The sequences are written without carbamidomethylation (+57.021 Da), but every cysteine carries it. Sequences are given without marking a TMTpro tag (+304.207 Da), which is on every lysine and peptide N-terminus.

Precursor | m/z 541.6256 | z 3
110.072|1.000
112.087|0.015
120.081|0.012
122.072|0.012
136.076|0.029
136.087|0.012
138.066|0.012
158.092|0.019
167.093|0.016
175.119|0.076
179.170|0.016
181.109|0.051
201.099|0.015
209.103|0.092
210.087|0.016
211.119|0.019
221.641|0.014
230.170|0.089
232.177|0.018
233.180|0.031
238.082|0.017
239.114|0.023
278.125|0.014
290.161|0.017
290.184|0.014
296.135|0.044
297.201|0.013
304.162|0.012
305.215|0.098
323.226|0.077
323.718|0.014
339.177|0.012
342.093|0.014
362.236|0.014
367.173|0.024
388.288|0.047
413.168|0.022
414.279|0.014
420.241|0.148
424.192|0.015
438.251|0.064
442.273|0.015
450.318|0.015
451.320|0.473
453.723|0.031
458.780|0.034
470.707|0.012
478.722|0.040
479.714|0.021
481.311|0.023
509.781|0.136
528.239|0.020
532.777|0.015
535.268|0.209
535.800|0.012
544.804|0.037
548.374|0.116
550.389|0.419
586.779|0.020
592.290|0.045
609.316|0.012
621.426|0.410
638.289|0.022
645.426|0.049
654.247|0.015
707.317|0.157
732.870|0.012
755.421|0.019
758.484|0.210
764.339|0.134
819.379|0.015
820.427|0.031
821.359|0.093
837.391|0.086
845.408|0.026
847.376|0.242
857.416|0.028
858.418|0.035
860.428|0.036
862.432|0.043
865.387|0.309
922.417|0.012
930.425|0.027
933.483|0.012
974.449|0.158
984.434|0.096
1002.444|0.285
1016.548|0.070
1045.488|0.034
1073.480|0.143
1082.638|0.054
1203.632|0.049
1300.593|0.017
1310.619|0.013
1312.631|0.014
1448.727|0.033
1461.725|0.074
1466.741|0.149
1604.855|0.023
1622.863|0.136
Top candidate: DN(+0.98)GDGTHAVK (0.99)
Mods: deamidation on N2 | Chemical formula: C56[13C]14H113N15[15N]4O24 | Calculated monoisotopic mass: 1621.8557 Da | Error: -0.4 ppm | Matched intensity: 71% | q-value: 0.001 | Neutral mass: 1621.855 Da
Marked peaks:
Imm-H: 110.072
y1: 451.320
y2: 550.389
y3: 621.426
b6: 865.387
b7: 1002.444
b6-H2O: 847.376
y4: 758.484
b2: 535.268
a7: 974.449
b4: 707.317
b1: 420.241
b8: 1073.480
parent: 1622.863
b5: 764.339
cleaved tag: 305.215
b7-H2O: 984.434
internal-HA: 209.103
a6: 837.391
internal-HA-CO: 181.109
y9: 1203.632
b3: 592.290
internal-GTH: 296.135
y8++: 544.804
y6++: 458.780
a8: 1045.488
internal-GTHA: 367.173
internal-TH: 239.114
b8-H2O++: 528.239
b9++: 586.779
internal-TH-CO: 211.119
internal-GTH-H2O: 278.125
y8-H2O++: 535.800

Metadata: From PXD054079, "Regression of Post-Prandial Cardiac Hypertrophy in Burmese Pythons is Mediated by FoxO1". Source species: Python bivittatus. The sample: material: heart ventricle tissue; mixed: pooled feeding timepoints (TMT multiplex). Digestion enzyme: trypsin. Spectrometer: Q Exactive HF-X. Peaks come from MaxQuant's processed lists, in which most multiply charged fragments are given as 1+.